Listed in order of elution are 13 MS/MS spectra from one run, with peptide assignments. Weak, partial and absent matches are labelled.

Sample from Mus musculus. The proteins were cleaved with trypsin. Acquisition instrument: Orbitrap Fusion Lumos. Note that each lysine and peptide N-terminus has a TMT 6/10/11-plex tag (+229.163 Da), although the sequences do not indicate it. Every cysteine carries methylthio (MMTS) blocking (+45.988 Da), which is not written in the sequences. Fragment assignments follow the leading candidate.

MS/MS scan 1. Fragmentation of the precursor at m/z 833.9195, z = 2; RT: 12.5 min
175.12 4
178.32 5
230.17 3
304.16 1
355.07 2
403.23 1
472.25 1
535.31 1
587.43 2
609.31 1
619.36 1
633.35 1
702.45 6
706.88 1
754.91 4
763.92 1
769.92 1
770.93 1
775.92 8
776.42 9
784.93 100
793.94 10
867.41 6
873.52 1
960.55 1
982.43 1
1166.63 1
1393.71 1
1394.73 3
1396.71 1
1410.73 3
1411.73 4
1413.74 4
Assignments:
- y1 +R, 175.12
- y2 +E, 304.16
- y3 +V, 403.23
- b1 +K, 587.43
- b2 +D, 702.45
- b4 +GN, 873.52
- b5 +S, 960.55
- y4-H3PO4, 472.25
- y5-H3PO4, 609.31
- y8-H3PO4, 867.41
- y9-H3PO4, 982.43
- b7-H3PO4, 1166.63
- b8-H3PO4++, 633.35
- b9-H3PO4, 1394.73
- precursor-H3PO4++, 784.93
- cleaved tag, 230.17
Best match: KDGNSHS[Phospho]VER
Probability correct: 0.99
PTMs: phosphorylation on S7; Chemical formula: C60[13C]8H114N19[15N]2O25P; Source protein: Pre-B-cell leukemia transcription factor-interacting protein 1 (Pbxip1, Q3TVI8); Organism: Mus musculus; Stretches of unproven order: G3-N4, H6-S7

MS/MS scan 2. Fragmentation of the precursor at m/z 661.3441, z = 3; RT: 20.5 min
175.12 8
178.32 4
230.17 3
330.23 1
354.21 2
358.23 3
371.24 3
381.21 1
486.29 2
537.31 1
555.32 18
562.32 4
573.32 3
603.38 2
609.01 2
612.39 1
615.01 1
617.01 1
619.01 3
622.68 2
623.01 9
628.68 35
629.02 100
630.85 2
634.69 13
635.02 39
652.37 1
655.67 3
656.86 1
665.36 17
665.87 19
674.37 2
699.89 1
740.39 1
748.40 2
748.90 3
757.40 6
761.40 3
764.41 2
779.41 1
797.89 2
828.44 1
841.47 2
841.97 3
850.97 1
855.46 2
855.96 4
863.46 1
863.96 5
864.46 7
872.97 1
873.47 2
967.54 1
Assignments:
- y1 +R, 175.12
- y3 +PV, 371.24
- y5 +PS, 555.32
- b1 +Q, 358.23
- b2 +Q, 486.29
- b3 +S, 573.32
- b5 +PS, 757.40
- b7 +PI, 967.54
- b8++ +R, 562.32
- b9++ +H, 630.85
- y3-NH3, 354.21
- y5-H2O, 537.31
- y7-H3PO4, 761.40
- y7-H3PO4++, 381.21
- y13-H3PO4++, 699.89
- b10-H3PO4++, 665.36
- a1, 330.23
- precursor-H3PO4+++, 628.68
- precursor-NH3+++, 655.67
- cleaved tag, 230.17
- b10-H3PO4++ iso1, 665.87
Best match: QQSPSPIRHS[Phospho]PSPVR
Probability correct: 0.98
PTMs: phosphorylation on S10; Chemical formula: C79[13C]4H138N26[15N]O27P; Source protein: Titin (Ttn, A2ASS6); Organism: Mus musculus; Stretches of unproven order: P4-S5, P6-I7, P11-S12, P13-V14

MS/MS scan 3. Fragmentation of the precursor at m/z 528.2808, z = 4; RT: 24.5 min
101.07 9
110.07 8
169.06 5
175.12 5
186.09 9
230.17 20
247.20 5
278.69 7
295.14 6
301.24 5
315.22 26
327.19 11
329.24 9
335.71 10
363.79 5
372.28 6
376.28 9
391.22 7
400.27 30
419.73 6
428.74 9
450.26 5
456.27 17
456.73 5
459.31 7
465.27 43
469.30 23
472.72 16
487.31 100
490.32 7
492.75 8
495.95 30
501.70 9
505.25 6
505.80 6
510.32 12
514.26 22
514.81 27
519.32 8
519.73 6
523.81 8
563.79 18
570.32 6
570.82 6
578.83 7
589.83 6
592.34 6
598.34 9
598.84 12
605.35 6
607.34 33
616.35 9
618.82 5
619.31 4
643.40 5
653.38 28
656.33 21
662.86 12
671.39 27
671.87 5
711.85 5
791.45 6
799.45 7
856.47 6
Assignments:
- y1 +R, 175.12
- y3++ +PK, 315.22
- y7++, 514.26
- y8++ +V, 563.79
- y10++ +GQ, 656.33
- b1 +V, 329.24
- b2 +A, 400.27
- b3 +S, 487.31
- b5 +PS, 671.39
- b6 +Q, 799.45
- b7 +G, 856.47
- y7-H3PO4++, 465.27
- y7-H2O++, 505.25
- y8-H3PO4++, 514.81
- y9-H3PO4++, 578.83
- y9-H2O++, 618.82
- y9-NH3++, 619.31
- y10-H3PO4++, 607.34
- y11-NH3++, 711.85
- b3-H2O, 469.30
- b5-H2O, 653.38
- a1, 301.24
- a2, 372.28
- a3, 459.31
- a5, 643.40
- internal-QG, 186.09
- immonium Q, 101.07
- cleaved tag, 230.17
Best match: VASPSQGQVGSSS[Phospho]PKR
Probability correct: 0.55
Not ruled out: VASPSQGQVGS[Phospho]SSPKR [0.30]; VASPSQGQVGSS[Phospho]SPKR [0.15]
Same sequence; the site is what is uncertain.
Source protein: Plakophilin-4 (Pkp4, Q68FH0); Organism: Mus musculus

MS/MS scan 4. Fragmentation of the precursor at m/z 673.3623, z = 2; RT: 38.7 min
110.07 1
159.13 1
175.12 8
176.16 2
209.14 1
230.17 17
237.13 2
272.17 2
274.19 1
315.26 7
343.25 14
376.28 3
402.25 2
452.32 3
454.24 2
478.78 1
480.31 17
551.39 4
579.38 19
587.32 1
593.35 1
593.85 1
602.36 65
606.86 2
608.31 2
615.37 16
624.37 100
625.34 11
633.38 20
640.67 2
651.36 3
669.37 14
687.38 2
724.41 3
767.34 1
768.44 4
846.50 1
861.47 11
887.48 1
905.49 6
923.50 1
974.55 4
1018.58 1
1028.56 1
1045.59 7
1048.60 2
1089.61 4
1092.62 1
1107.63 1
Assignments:
- y1 +R, 175.12
- y2 +V, 274.19
- y3 +Q, 402.25
- y6 +PTS[Phospho], 767.34
- b1 +L, 343.25
- b2 +H, 480.31
- b3 +V, 579.38
- y6-H3PO4, 669.37
- y7-H3PO4, 768.44
- y8-H3PO4, 905.49
- b6-H3PO4, 846.50
- b7-H3PO4, 974.55
- a1, 315.26
- a2, 452.32
- a3, 551.39
- precursor-H3PO4++, 624.37
- internal-HV-CO, 209.14
- internal-HV, 237.13
- immonium H, 110.07
- cleaved tag, 230.17
Best match: LHVPTS[Phospho]QVR
Probability correct: 0.60
Not ruled out: LHVPT[Phospho]SQVR [0.40]
Same sequence; the site is what is uncertain.
Source protein: Myotilin (Myot, Q9JIF9); Organism: Mus musculus

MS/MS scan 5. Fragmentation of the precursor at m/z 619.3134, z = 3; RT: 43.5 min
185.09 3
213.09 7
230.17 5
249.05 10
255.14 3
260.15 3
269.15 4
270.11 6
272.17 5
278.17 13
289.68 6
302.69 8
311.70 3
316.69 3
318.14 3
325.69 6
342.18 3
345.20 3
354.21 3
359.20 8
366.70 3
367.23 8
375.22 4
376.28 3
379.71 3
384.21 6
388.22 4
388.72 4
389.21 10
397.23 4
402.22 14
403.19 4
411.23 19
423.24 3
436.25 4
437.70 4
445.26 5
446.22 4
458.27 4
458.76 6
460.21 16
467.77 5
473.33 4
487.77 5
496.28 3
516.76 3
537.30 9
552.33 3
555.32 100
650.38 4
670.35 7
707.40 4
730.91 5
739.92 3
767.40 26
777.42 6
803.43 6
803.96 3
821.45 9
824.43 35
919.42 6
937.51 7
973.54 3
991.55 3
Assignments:
- y2 +PR, 272.17
- y3 +S, 359.20
- y4 +V, 458.27
- y5 +P, 555.32
- y5++, 278.17
- y6 +D, 670.35
- y7 +P, 767.40
- y7++, 384.21
- y8 +G, 824.43
- y9 +L, 937.51
- b1 +H, 367.23
- b3++ +TS[Phospho], 318.14
- b5++ +LG, 403.19
- b6 +N, 919.42
- b6++, 460.21
- b7++ +L, 516.76
- y2-NH3, 255.14
- y3-NH3, 342.18
- b3-H3PO4, 537.30
- b3-H3PO4++, 269.15
- b4-H3PO4, 650.38
- b4-H3PO4++, 325.69
- b5-H3PO4, 707.40
- b5-H3PO4++, 354.21
- b6-H3PO4, 821.45
- b6-H3PO4++, 411.23
- b7-H3PO4++, 467.77
- b8-H3PO4, 991.55
- b8-H3PO4++, 496.28
- internal-SP, 185.09
- internal-PD, 213.09
- internal-GPD, 270.11
- cleaved tag, 230.17
Best match: HTS[Phospho]LGNLGPDPVSPR
Probability correct: 0.65
Not ruled out: HT[Phospho]SLGNLGPDPVSPR [0.35]
Same sequence; the site is what is uncertain.
Source protein: Bestrophin-3 (Best3, Q6H1V1); Organism: Mus musculus

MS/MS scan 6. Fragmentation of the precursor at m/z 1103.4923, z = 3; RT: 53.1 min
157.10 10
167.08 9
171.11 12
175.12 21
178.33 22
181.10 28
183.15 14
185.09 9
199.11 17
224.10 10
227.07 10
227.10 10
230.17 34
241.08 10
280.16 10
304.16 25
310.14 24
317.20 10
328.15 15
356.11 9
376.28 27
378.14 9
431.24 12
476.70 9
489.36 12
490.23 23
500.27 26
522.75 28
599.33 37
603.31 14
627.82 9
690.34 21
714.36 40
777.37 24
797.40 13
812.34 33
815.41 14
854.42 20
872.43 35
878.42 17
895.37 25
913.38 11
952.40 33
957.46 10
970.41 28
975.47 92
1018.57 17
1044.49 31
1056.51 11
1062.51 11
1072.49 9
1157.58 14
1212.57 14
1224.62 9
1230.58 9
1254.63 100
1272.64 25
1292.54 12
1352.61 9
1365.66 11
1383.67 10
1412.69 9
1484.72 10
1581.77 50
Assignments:
- y1 +R, 175.12
- y2 +E, 304.16
- y4 +GE, 490.23
- y5 +L, 603.31
- y6 +S, 690.34
- y7 +S, 777.37
- y8 +T, 878.42
- y9 +P, 975.47
- y12 +PLS[Phospho], 1352.61
- b1 +S, 317.20
- b2 +N, 431.24
- b5 +S[Phospho]VD, 812.34
- b6 +T, 913.38
- b7 +G, 970.41
- y9-H2O, 957.46
- y10-H3PO4, 1044.49
- y10-H3PO4++, 522.75
- y11-H3PO4, 1157.58
- y12-H3PO4, 1254.63
- y12-H3PO4++, 627.82
- y13-H3PO4, 1383.67
- y14-H3PO4, 1484.72
- y15-H3PO4, 1581.77
- b3-H3PO4, 500.27
- b4-H3PO4, 599.33
- b5-H3PO4, 714.36
- b6-H3PO4, 815.41
- b6-H2O, 895.37
- b7-H3PO4, 872.43
- b7-H2O, 952.40
- b9-H3PO4, 1056.51
- b11-H3PO4, 1230.58
- internal-PS-CO, 157.10
- internal-PS-H2O, 167.08
- internal-LG, 171.11
- internal-TP-H2O, 181.10
- internal-PS, 185.09
- internal-TP, 199.11
- internal-EP, 227.10
- internal-PTE-H2O, 310.14
- internal-PTE, 328.15
- internal-PLS[Phospho], 378.14
- cleaved tag, 230.17
Best match: SNS[Phospho]VDTGPSSSLSTPTEPLS[Phospho]PTSSLGEER
Probability correct: 0.99
PTMs: phosphorylation on S3 and phosphorylation on S20; Chemical formula: C127[13C]4H217N34[15N]O60P2; Source protein: Glycogen [starch] synthase, muscle (Gys1, Q9Z1E4); Organism: Mus musculus; Stretches of unproven order: S3-D5, P8-E17, P18-S20, G26-E27

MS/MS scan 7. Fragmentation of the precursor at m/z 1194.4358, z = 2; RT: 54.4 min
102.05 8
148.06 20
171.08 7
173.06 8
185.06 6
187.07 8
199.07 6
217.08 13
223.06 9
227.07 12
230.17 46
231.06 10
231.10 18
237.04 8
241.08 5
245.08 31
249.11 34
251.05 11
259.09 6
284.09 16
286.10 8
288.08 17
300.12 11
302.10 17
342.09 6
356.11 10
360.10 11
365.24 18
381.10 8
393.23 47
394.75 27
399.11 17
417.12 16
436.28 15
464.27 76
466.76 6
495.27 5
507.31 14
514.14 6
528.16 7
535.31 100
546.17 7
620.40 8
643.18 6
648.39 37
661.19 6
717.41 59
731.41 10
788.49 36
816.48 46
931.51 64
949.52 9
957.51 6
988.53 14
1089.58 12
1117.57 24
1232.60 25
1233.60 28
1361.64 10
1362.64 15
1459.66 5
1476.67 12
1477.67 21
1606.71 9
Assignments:
- y1 +E, 148.06
- y2 +T, 249.11
- b1 +Y, 393.23
- b2 +A, 464.27
- b3 +A, 535.31
- b4 +L, 648.39
- y2-H2O, 231.10
- b5-H3PO4, 717.41
- b6-H3PO4, 816.48
- b7-H3PO4, 931.51
- b8-H3PO4, 988.53
- b9-H3PO4, 1117.57
- b10-H3PO4, 1232.60
- b11-H3PO4, 1361.64
- b12-H3PO4, 1476.67
- a1, 365.24
- a2, 436.28
- a3, 507.31
- a4, 620.40
- internal-DG, 173.06
- internal-GE, 187.07
- internal-ED-CO, 217.08
- internal-CT-CO, 223.06
- internal-ED-H2O, 227.07
- internal-DD, 231.06
- internal-ED, 245.08
- internal-CT, 251.05
- internal-DGE-H2O, 284.09
- internal-GDD, 288.08
- internal-DGE, 302.10
- internal-DED-H2O, 342.09
- internal-DED, 360.10
- internal-DGED, 417.12
- immonium E, 102.05
- cleaved tag, 230.17
- b10-H3PO4 iso1, 1233.60
- b11-H3PO4 iso1, 1362.64
- b12-H3PO4 iso1, 1477.67
Best match: YAALS[Phospho]VDGEDEDEGDDCTE
Probability correct: 0.99
PTMs: phosphorylation on S5; Chemical formula: C89[13C]4H140N20[15N]O46PS2; Source protein: Eukaryotic translation initiation factor 4B (Eif4b, Q8BGD9); Organism: Mus musculus; Stretches of unproven order: S5-C17

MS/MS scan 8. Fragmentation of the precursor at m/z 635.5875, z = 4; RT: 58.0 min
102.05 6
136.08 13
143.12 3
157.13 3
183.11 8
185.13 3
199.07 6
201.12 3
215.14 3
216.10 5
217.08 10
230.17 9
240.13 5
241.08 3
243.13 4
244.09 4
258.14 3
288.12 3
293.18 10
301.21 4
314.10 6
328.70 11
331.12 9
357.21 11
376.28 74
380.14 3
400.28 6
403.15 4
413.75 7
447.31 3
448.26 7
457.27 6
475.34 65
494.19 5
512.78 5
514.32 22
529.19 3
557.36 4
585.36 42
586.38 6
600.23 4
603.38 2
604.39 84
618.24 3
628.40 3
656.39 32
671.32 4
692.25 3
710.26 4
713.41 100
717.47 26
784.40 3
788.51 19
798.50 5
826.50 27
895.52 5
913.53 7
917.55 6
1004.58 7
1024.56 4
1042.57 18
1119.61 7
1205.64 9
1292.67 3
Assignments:
- y1 +K, 376.28
- y2 +V, 475.34
- y3 +E, 604.39
- y4 +I, 717.47
- y5 +A, 788.51
- y6 +E, 917.55
- y7 +S, 1004.58
- y8 +D, 1119.61
- b1 +A, 301.21
- b2 +V, 400.28
- b3 +N, 514.32
- b4 +A, 585.36
- b5 +A, 656.39
- b6 +G, 713.41
- b7 +L, 826.50
- b8 +S, 913.53
- b9 +E, 1042.57
- b10 +Y, 1205.64
- b11 +S, 1292.67
- y3-H2O, 586.38
- b8-H2O, 895.52
- b9-H2O, 1024.56
- a4, 557.36
- a5, 628.40
- a7, 798.50
- internal-AI-CO, 157.13
- internal-LS-H2O, 183.11
- internal-AI, 185.13
- internal-SE-H2O, 199.07
- internal-LS, 201.12
- internal-IE-CO, 215.14
- internal-SQ, 216.10
- internal-SE, 217.08
- internal-GLS-H2O, 240.13
- internal-IE, 243.13
- internal-QD, 244.09
- internal-GLS, 258.14
- internal-SEA, 288.12
- internal-SQD, 331.12
- internal-SEY, 380.14
- internal-DSEA, 403.15
- internal-YSQD, 494.19
- immonium E, 102.05
- immonium Y, 136.08
- cleaved tag, 230.17
Best match: AVNAAGLSEYSQDSEAIEVK
Probability correct: 0.99
PTMs: only the fixed ones; Chemical formula: C104[13C]8H181N25[15N]2O39; Source protein: Myomesin-1 (Myom1, Q62234); Organism: Mus musculus; Stretches of unproven order: none

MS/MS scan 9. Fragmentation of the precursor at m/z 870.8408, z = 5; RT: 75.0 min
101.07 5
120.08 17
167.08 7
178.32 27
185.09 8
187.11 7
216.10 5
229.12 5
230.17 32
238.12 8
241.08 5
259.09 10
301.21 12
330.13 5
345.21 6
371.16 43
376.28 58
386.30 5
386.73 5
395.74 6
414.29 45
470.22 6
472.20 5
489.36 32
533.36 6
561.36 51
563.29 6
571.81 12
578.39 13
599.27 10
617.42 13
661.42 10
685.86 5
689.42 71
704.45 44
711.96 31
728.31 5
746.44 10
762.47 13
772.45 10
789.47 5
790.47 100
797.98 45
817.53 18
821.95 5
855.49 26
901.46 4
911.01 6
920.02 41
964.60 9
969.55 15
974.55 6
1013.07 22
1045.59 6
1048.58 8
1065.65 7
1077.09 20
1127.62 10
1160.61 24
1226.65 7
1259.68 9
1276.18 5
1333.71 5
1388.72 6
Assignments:
- y1 +K, 376.28
- y2 +L, 489.36
- y3 +Q, 617.42
- y4 +S, 704.45
- y5 +I, 817.53
- y6 +F, 964.60
- y7 +T, 1065.65
- y8++ +K, 711.96
- y10++ +GD, 797.98
- b1 +A, 301.21
- b2 +L, 414.29
- b3 +F, 561.36
- b4 +Q, 689.42
- b5 +T, 790.47
- b7 +PS, 974.55
- b8 +A, 1045.59
- b9 +D, 1160.61
- b10 +V, 1259.68
- b11 +E, 1388.72
- y10-NH3++, 789.47
- y12-NH3++, 911.01
- b5-H2O, 772.45
- a2, 386.30
- a3, 533.36
- a4, 661.42
- a5, 762.47
- internal-PS-H2O, 167.08
- internal-PS, 185.09
- internal-VS, 187.11
- internal-SQ, 216.10
- internal-VE, 229.12
- internal-EE-H2O, 241.08
- internal-EE, 259.09
- internal-EEA, 330.13
- internal-PSAD, 371.16
- internal-PSADV, 470.22
- internal-PSADVE, 599.27
- immonium Q, 101.07
- immonium F, 120.08
- cleaved tag, 230.17
Best match: ALFQTPSADVEEANVSETGAS[Phospho]VENGDKTFISQLK
Probability correct: 0.40
Not ruled out: ALFQTPSADVEEANVS[Phospho]ETGASVENGDKTFISQLK [0.35]; ALFQTPSADVEEANVSET[Phospho]GASVENGDKTFISQLK [0.25]
Same sequence; the site is what is uncertain.
Source protein: Isoform 3 of Titin (Ttn, A2ASS6-3); Organism: Mus musculus

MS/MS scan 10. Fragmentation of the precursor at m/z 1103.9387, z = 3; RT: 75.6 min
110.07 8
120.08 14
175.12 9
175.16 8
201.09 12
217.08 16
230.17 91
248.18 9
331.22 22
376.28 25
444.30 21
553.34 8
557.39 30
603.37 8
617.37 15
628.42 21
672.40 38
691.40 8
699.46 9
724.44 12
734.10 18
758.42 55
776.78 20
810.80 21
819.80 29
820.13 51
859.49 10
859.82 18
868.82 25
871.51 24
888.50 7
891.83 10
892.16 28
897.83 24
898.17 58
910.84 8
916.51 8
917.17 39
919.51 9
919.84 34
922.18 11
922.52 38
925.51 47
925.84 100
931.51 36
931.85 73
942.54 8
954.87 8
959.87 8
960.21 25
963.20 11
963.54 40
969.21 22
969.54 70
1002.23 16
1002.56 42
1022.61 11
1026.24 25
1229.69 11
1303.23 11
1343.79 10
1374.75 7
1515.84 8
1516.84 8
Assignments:
- b1 +T, 331.22
- b2 +L, 444.30
- b3 +L, 557.39
- b4 +A, 628.42
- b5 +A, 699.46
- b7 +GD, 871.51
- b9 +KD, 1343.79
- b9++, 672.40
- b11 +GD, 1515.84
- b11++, 758.42
- y2-H2O, 217.08
- immonium F, 120.08
- cleaved tag, 230.17
- b11 iso1, 1516.84
Best match: TLLAAGDKDGDGKIGVEEFSTLVAES
Probability correct: 0.90
PTMs: only the fixed ones; Chemical formula: C137[13C]12H244N31[15N]3O49; Source protein: Parvalbumin alpha (Pvalb, P32848); Organism: Mus musculus; Stretches of unproven order: G6-D7, K8-D9, G10-D11, G12-S26

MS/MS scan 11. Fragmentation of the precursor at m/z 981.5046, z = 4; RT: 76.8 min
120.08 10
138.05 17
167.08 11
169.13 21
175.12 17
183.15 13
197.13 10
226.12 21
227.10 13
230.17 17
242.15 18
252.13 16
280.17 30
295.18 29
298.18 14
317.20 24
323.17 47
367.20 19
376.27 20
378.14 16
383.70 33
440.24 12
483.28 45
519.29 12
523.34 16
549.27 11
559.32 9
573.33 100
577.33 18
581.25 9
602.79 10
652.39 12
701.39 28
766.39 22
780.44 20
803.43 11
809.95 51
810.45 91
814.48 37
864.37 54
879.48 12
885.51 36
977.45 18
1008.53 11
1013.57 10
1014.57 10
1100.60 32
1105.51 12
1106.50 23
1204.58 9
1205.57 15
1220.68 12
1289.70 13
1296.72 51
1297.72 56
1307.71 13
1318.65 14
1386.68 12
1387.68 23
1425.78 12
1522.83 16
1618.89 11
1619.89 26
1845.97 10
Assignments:
- y1 +R, 175.12
- y5, 573.33
- y6 +Q, 701.39
- y7 +L, 814.48
- y8 +A, 885.51
- y9 +Q, 1013.57
- y10 +S, 1100.60
- y12 +PV, 1296.72
- y16, 1618.89
- y16++, 809.95
- b1 +S, 317.20
- b3 +PS[Phospho], 581.25
- b6 +PGE, 864.37
- b7 +L, 977.45
- b8 +Q, 1105.51
- b9 +V, 1204.58
- b3-H3PO4, 483.28
- b6-H3PO4, 766.39
- b7-H3PO4, 879.48
- b11-H3PO4, 1386.68
- internal-PV-CO, 169.13
- internal-PV, 197.13
- internal-QP, 226.12
- internal-PE, 227.10
- internal-LQ, 242.15
- internal-PPG, 252.13
- internal-PLS-H2O, 280.17
- internal-PLS, 298.18
- internal-PPGA, 323.17
- internal-LS[Phospho]P, 378.14
- internal-PPGAPV, 519.29
- internal-PEPPGA, 549.27
- cleaved tag, 230.17
- y16++ iso1, 810.45
- y9 iso1, 1014.57
- y12 iso1, 1297.72
Best match: SPS[Phospho]PGELQVLS[Phospho]PLSPLSPEPPGAPVSQALQPTSLR
Probability correct: 0.60
Not ruled out: SPS[Phospho]PGELQVLSPLS[Phospho]PLSPEPPGAPVSQALQPTSLR [0.15]; SPS[Phospho]PGELQVLSPLSPLS[Phospho]PEPPGAPVSQALQPTSLR [0.15]
Same sequence; the site is what is uncertain.
Source protein: Synaptopodin 2-like protein (Synpo2l, Q8BWB1); Organism: Mus musculus

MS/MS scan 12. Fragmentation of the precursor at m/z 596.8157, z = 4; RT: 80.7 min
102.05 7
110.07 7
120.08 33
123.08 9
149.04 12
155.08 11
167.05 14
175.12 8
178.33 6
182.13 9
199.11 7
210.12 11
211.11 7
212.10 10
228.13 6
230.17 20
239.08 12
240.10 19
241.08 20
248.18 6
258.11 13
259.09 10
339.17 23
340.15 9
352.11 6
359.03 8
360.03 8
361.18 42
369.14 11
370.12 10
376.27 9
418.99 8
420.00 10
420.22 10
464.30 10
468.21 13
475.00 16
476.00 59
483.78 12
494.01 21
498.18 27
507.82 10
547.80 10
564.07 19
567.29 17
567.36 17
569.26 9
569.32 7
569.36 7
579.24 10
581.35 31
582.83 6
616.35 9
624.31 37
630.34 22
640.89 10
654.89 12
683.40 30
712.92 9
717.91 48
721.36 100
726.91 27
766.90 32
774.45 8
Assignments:
- y1 +R, 175.12
- y4 +SSA, 420.22
- y5 +F, 567.29
- y6 +G, 624.31
- y7 +P, 721.36
- y7++, 361.18
- b7++, 630.34
- b5-H3PO4++, 464.30
- b6-H3PO4++, 507.82
- b6-H2O++, 547.80
- b7-H3PO4++, 581.35
- b8-H3PO4++, 654.89
- b9-H3PO4++, 683.40
- b10-H3PO4++, 726.91
- b10-H2O++, 766.90
- internal-PG, 155.08
- immonium F, 120.08
- cleaved tag, 230.17
Best match: GKTLS[Phospho]SFFGSLPGFSSAR
Probability correct: 0.55
Not ruled out: GKT[Phospho]LSSFFGSLPGFSSAR [0.35]; GKTLSS[Phospho]FFGSLPGFSSAR [0.05]
Same sequence; the site is what is uncertain.
Source protein: Perilipin-4 (Plin4, O88492); Organism: Mus musculus

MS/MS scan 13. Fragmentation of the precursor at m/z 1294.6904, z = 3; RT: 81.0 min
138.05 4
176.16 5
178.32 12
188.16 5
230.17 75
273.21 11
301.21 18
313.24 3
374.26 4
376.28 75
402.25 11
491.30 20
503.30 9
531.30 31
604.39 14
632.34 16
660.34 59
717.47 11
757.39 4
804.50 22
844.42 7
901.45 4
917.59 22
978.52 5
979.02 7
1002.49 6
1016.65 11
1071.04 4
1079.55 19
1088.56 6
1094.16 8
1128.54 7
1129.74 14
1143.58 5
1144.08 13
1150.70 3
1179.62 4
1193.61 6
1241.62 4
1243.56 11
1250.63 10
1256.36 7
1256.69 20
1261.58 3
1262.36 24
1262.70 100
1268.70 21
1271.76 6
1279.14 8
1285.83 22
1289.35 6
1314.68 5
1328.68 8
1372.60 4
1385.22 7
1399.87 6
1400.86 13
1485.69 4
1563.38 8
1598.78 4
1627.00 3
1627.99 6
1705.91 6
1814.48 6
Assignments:
- y1 +K, 376.28
- y2 +D, 491.30
- y3 +L, 604.39
- y4 +L, 717.47
- y5 +S, 804.50
- y6 +L, 917.59
- y7 +V, 1016.65
- y8 +L, 1129.74
- y10 +GV, 1285.83
- y11 +N, 1399.87
- y13 +QV, 1627.00
- b1 +A, 301.21
- b2 +T, 402.25
- b3 +E, 531.30
- b4 +E, 660.34
- b5 +P, 757.39
- b6 +S, 844.42
- b7 +G, 901.45
- b8 +T, 1002.49
- b17++, 1128.54
- b11-H3PO4, 1243.56
- b12-H3PO4, 1372.60
- b13-H3PO4, 1485.69
- b14-H3PO4, 1598.78
- b15-H3PO4++, 978.52
- b17-H3PO4++, 1079.55
- b18-H3PO4++, 1143.58
- a1, 273.21
- a2, 374.26
- a3, 503.30
- a4, 632.34
- cleaved tag, 230.17
- b15-H3PO4++ iso1, 979.02
- b18-H3PO4++ iso1, 1144.08
- y13 iso1, 1627.99
Best match: ATEEPSGTGS[Phospho]DELIKSDQVNGVLVLSLLDK
Probability correct: 0.95
PTMs: phosphorylation on S10; Chemical formula: C157[13C]12H285N37[15N]3O60P; Source protein: Caveolae-associated protein 1 (Cavin1, O54724); Organism: Mus musculus; Stretches of unproven order: G9-D17, Q18-V19, G21-V22